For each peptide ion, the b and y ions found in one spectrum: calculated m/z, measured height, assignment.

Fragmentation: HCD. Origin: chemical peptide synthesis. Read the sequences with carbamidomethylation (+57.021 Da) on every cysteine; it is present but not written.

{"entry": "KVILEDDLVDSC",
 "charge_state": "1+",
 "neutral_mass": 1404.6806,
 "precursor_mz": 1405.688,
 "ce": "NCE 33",
 "mz": [179.048,228.171,266.081,341.255,381.107,454.339,480.176,583.381,698.408,813.435,926.519,1025.588,1140.615,1227.647],
 "i": [11,8,7,37,7,39,6,48,57,100,85,71,45,15],
 "assignment": ["y1","b2","y2","b3","y3","b4","y4","b5","b6","b7","b8","b9","b10","b11"]}

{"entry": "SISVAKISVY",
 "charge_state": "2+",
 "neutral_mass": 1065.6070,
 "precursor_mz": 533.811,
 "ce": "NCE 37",
 "mz": [182.081,201.123,281.150,288.155,368.182,387.224,458.261,586.356,609.361,680.398,699.440,779.466,786.472,866.498],
 "i": [82,100,12,25,3,8,6,43,26,42,12,8,12,30],
 "assignment": ["y1","b2","y2","b3","y3","b4","b5","b6","y5","y6","b7","y7","b8","y8"]}

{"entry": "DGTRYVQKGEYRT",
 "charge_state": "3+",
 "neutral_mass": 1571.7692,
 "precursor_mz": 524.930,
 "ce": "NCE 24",
 "mz": [313.151,346.672,377.198,410.701,430.204,439.230,441.227,474.749,503.259,567.781,568.273,572.293,593.268,625.294,692.336,700.868,753.389,820.395,881.448,948.490],
 "i": [2,6,23,12,2,25,6,10,8,15,17,2,6,100,33,2,27,40,4,2],
 "assignment": ["y5++","b6++","y6++","b7++","b4","y3","y7++","b8++","b9++","b10++","y4","y9++","b5","y5","b6","y11++","y6","b7","y7","b8"]}

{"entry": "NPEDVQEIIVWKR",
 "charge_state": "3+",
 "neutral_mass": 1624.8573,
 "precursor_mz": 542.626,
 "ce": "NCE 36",
 "mz": [175.119,212.103,245.150,294.684,303.214,341.146,351.227,407.769,456.173,489.293,536.319,555.241,585.853,588.362,643.367,683.299,701.446,707.888,756.414,812.342,814.530,925.426,943.572,1071.631,1170.699],
 "i": [30,7,1,9,14,5,10,5,12,71,8,13,5,100,4,7,94,3,1,12,30,2,25,8,1],
 "assignment": ["y1","b2","y3++","y4++","y2","b3","y5++","y6++","b4","y3","y8++","b5","y9++","y4","y10++","b6","y5","y11++","y12++","b7","y6","b8","y7","y8","y9"]}

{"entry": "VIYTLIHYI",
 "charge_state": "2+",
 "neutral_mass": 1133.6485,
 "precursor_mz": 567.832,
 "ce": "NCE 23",
 "mz": [132.102,213.160,295.165,376.223,432.224,461.755,477.271,545.308,658.392,759.440,922.503],
 "i": [5,42,5,6,9,9,4,12,5,25,100],
 "assignment": ["y1","b2","y2","b3","y3","y7++","b4","y4","y5","y6","y7"]}

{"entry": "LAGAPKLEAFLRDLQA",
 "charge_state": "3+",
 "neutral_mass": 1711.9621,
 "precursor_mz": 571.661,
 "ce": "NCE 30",
 "mz": [185.128,218.114,242.150,313.187,446.225,538.335,602.326,634.380,652.372,691.893,700.898,715.410,736.417,748.435,764.928,780.461,800.446,812.464,851.499,862.478,933.515,998.567,1062.558,1175.642],
 "i": [58,8,28,11,2,5,15,4,2,40,71,16,3,37,100,6,80,27,9,15,16,4,20,20],
 "assignment": ["b2","y2","b3","b4","y4","b6","y5","b12++","y11++","b13++","y12++","y6","y13++","b14++","y14++","b8","y15++","b15++","b9","y7","y8","b10","y9","y10"]}

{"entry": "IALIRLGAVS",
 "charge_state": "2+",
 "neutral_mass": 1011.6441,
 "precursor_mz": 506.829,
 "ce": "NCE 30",
 "mz": [106.050,185.128,205.118,298.213,369.255,404.774,414.769,454.308,567.398,602.362,680.482,715.446,737.503,808.540,828.530,899.567,907.609],
 "i": [16,55,14,12,3,7,2,2,8,18,3,40,7,71,100,61,19],
 "assignment": ["y1","b2","y2","b3","b7++","b8++","y8++","b9++","b5","y6","b6","y7","b7","b8","y8","y9","b9"]}

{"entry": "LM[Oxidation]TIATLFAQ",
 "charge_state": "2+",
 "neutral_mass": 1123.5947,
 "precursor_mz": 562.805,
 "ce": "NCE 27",
 "mz": [147.076,218.114,365.182,546.296,647.343,760.427,907.496],
 "i": [69,14,9,13,16,100,21],
 "assignment": ["y1","y2","y3","b5","b6","b7","b8"]}

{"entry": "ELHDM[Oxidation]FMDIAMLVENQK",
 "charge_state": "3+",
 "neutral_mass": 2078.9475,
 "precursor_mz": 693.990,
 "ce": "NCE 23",
 "mz": [147.113,275.171,365.708,389.214,431.229,460.686,466.747,518.199,518.257,574.741,610.260,617.325,675.780,730.409,732.322,781.856,861.450,920.364,932.487,1035.391,1045.571,1148.475,1160.598,1219.512,1350.553,1463.637],
 "i": [5,3,9,22,18,5,6,33,31,38,80,100,36,67,21,6,64,8,88,38,1,12,4,29,11,1],
 "assignment": ["y1","y2","y6++","y3","y7++","b7++","y8++","b8++","y4","b9++","b10++","y5","b11++","y6","b12++","b13++","y7","b7","y8","b8","y9","b9","y10","b10","b11","b12"]}

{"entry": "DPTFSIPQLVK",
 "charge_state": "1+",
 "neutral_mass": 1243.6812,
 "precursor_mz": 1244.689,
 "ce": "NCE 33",
 "mz": [314.135,359.265,461.203,487.324,548.235,584.377,661.319,697.461,784.493,886.430,931.561,999.515,1032.609,1098.583,1129.662],
 "i": [5,7,4,2,13,100,8,5,5,1,2,2,1,1,14],
 "assignment": ["b3","y3","b4","y4","b5","y5","b6","y6","y7","b8","y8","b9","y9","b10","y10"]}

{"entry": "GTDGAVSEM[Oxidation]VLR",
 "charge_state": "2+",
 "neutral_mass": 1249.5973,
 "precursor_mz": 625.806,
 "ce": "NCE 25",
 "mz": [159.076,175.119,274.103,288.203,331.125,387.271,402.162,425.229,460.747,489.258,501.230,534.307,546.771,588.262,597.295,663.349,750.381,849.450,920.487,963.409,977.508,1076.493,1092.535],
 "i": [7,9,5,5,5,3,23,4,1,2,13,7,5,3,2,14,100,69,11,2,17,2,12],
 "assignment": ["b2","y1","b3","y2","b4","y3","b5","y7++","y8++","y9++","b6","y4","y10++","b7","y11++","y5","y6","y7","y8","b10","y9","b11","y10"]}

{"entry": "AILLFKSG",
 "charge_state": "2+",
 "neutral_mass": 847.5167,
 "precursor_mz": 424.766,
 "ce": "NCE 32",
 "mz": [163.071,185.128,291.166,298.213,389.247,438.235,551.319,664.403],
 "i": [5,100,98,24,12,86,48,58],
 "assignment": ["y2","b2","y3","b3","y7++","y4","y5","y6"]}